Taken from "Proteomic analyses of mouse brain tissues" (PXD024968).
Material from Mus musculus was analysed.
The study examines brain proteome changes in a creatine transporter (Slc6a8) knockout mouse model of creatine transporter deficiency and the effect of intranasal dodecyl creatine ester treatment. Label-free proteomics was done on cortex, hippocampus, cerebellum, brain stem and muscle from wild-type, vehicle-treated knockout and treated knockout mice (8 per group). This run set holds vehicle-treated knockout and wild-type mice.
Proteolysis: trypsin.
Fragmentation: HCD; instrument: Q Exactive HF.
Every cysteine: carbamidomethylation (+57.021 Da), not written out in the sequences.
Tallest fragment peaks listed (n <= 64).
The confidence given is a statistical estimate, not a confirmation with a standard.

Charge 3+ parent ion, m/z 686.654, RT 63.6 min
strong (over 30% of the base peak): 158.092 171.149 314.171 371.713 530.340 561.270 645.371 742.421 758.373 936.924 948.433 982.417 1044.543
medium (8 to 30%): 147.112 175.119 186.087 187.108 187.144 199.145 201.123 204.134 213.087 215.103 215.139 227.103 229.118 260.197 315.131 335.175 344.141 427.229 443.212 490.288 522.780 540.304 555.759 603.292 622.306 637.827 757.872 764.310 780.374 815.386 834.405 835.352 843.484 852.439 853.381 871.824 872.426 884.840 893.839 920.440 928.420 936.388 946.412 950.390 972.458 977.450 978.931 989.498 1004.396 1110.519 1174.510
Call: NAENAIEALKEYEPEMGK with a sodium ion in place of a proton (+21.982 Da) (unlocalised) (strong, 90%)
Neutral mass: 2056.940 Da
Peak assignments: 147.112 y1; 158.092 a2; 186.087 b2; 187.108 y2-NH3; 204.134 y2; 315.131 b3; 335.175 y3; 555.759 y9++; 561.270 y5; 603.292 b11++; 764.310 b7; 815.386 y14++; 835.352 b8; 853.381 y7; 872.426 y15++; 920.440 a9; 928.420 y16-NH3++; 936.924 y16++; 948.433 b9; 972.458 y17++; 982.417 y8; 1110.519 y9